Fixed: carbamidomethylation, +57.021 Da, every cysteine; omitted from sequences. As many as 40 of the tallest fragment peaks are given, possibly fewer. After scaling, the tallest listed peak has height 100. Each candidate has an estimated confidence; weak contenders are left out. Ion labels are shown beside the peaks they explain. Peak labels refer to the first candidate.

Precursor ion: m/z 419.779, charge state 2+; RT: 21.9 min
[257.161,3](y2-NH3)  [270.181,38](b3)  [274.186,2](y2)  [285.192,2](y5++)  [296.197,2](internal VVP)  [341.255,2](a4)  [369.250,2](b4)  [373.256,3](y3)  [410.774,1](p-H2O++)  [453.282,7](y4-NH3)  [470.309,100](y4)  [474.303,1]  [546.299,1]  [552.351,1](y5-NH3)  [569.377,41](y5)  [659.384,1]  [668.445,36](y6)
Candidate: GLVVPVVR [firm]
Mods: none; Bonds covered: 5 of 7; Precursor neutral mass: 837.543 Da

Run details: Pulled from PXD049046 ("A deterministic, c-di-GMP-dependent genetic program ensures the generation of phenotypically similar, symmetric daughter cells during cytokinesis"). Species of origin: Myxococcus xanthus. Conditions of this sample: material: cells; treatment: biotin 100 µM and cephalexin 35 µg/ml; time: 4 h; medium: 1% CTT liquid medium; extract: streptavidin enrichment of biotinylated proteins, on-bead tryptic digest. Digested with trypsin. Acquired on Orbitrap Exploris 480 with HCD.